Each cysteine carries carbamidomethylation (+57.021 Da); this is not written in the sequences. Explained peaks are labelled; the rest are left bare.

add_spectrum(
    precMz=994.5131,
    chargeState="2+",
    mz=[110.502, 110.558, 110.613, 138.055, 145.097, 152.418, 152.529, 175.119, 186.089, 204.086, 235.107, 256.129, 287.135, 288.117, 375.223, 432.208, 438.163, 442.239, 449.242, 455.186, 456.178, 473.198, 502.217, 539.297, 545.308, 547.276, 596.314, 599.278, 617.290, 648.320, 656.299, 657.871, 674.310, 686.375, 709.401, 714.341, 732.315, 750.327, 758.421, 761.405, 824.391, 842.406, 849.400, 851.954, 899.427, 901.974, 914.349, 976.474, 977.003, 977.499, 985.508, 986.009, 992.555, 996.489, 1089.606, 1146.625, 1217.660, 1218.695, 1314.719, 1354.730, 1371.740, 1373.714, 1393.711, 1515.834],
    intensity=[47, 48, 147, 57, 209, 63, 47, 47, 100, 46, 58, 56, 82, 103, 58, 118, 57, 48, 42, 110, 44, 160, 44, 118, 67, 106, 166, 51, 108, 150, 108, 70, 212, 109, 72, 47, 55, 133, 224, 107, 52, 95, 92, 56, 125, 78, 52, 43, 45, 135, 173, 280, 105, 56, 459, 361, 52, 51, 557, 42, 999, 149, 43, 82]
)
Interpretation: no reliable match

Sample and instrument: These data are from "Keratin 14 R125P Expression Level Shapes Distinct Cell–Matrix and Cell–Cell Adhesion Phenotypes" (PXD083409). The sample analysed here came from Homo sapiens. Digest: trypsin. What were the spectra measured on? Q Exactive HF.